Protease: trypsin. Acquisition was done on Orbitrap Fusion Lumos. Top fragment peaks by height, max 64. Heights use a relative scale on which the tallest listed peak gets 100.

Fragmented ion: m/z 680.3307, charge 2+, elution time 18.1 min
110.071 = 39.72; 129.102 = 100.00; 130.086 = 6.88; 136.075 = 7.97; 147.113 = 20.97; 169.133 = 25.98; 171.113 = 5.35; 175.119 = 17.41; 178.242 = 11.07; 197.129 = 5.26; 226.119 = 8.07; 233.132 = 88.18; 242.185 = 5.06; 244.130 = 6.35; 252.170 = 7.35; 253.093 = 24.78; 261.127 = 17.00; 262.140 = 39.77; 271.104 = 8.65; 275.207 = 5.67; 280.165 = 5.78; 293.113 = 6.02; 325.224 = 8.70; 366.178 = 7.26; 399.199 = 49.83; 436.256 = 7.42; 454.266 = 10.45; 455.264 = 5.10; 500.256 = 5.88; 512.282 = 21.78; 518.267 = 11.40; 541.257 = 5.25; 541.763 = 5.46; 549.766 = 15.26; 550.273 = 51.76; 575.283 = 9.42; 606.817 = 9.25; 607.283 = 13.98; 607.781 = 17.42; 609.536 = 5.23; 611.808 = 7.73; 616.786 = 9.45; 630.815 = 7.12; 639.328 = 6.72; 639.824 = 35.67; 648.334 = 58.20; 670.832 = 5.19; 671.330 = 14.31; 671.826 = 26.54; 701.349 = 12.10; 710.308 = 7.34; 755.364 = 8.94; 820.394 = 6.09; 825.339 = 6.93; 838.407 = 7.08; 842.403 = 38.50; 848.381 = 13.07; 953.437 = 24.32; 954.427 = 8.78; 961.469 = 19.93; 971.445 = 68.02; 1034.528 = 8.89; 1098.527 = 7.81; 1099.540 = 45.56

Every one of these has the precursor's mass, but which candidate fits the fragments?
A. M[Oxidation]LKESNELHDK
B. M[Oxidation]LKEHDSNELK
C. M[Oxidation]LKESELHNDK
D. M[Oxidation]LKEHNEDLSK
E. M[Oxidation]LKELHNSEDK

M[Oxidation]LKESNELHDK, listed as A.

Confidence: 99%
Ions assigned:
110.071,imm H
129.102,y1-H2O
130.086,y1-NH3
147.113,y1
197.129,b2-CH4SO
233.132,a2
242.185,int(LK)
244.130,y2-H2O
253.093,int(HD)
261.127,b2
262.140,y2
325.224,b3-CH4SO
366.178,int(LHD)
399.199,y3
454.266,b4-CH4SO
500.256,b4-H2O
512.282,y4
518.267,b4
541.257,b9-NH3++
541.763,y9-NH3++
549.766,b9++
550.273,y9++
606.817,y10++
607.283,b10++
607.781,b10++ M+1
648.334,precursor-CH4SO++
671.330,precursor-H2O++
671.826,precursor-NH3++
755.364,y6
842.403,y7
848.381,b7
953.437,y8-H2O
954.427,y8-NH3
961.469,b8
971.445,y8
1034.528,b9-CH4SO
1098.527,b9
1099.540,y9